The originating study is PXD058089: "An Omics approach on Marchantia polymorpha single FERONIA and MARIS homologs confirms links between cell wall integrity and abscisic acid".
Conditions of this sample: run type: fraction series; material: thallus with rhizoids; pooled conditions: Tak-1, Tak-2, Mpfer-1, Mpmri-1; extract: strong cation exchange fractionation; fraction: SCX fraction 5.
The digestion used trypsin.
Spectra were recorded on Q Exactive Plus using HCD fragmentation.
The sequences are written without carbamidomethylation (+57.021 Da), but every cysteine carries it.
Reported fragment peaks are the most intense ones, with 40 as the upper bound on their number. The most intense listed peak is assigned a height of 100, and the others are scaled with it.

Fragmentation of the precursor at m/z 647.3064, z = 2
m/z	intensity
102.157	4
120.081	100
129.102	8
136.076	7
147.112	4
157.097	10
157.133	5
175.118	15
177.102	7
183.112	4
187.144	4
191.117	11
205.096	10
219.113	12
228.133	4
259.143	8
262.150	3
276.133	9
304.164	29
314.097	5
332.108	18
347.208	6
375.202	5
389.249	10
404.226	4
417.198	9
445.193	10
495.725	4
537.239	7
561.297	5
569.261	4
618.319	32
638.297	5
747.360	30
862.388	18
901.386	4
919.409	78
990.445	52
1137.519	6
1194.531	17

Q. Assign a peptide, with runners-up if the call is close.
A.
1. VGFAGDEGGDTIR - 99%

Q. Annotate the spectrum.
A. {"120.081": "Imm-F", "129.102": "a(2)", "157.097": "b(2)", "175.118": "y(1)", "177.102": "int GF-CO", "191.117": "int FA-CO", "205.096": "int GF", "219.113": "int FA", "276.133": "int GFA", "304.164": "b(3)", "347.208": "a(4)", "375.202": "b(4)", "389.249": "y(3)", "495.725": "y(10)++", "561.297": "y(5)", "569.261": "y(11)++", "618.319": "y(6)", "638.297": "prec-H2O++", "747.360": "y(7)", "862.388": "y(8)", "919.409": "y(9)", "990.445": "y(10)", "1137.519": "y(11)", "1194.531": "y(12)"}

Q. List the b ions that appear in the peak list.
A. b2, b3 and b4.

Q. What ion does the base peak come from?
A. Ion: Imm-F. m/z: 120.081. Corresponds to the immonium ion of phenylalanine.

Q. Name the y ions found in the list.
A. y1, y3, y5, y6, y7, y8, y9, y10, y11 and y12.

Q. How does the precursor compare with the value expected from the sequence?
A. From the calculated m/z, 647.3071, an error of -1.1 ppm follows.